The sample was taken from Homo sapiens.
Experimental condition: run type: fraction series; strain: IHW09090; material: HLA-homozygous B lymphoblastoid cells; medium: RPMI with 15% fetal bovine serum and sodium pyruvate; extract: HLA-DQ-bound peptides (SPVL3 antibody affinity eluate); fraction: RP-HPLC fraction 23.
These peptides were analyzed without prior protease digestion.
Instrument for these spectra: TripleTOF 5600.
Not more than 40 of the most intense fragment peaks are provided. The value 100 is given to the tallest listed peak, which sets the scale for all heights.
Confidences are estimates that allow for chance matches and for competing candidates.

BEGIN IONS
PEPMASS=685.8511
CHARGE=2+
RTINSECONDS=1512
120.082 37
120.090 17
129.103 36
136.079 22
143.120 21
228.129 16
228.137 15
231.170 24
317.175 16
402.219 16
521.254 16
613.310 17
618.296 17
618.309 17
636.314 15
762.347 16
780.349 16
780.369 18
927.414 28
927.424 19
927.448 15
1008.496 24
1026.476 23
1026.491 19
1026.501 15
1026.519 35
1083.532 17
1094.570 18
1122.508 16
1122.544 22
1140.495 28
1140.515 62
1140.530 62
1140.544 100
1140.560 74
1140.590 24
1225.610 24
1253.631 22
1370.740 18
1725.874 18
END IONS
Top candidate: GSKFDTGSFVGGIV, probability 90%
Chemical formula: C62H95N15O20; Calculated mass: 1369.6878 Da; Explained intensity: 33%; Bonds covered: 6 of 13; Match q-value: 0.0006; From protein: Porimin (TMEM123, Q8N131); Organism: Homo sapiens; Order not shown by the fragments: G1-S8
Identified fragments: 231.17 (y2); 780.35 (b8); 927.42 (b9); 1026.49 (b10); 1083.53 (b11); 1140.53 (b12); 1253.63 (b13); 402.22 (b4-H2O); 618.30 (b6-H2O); 762.35 (b8-H2O); 1008.50 (b10-H2O); 1122.51 (b12-H2O); 618.31 (b13-H2O 2+); 228.14 (internal GGI); 120.08 (Imm-F)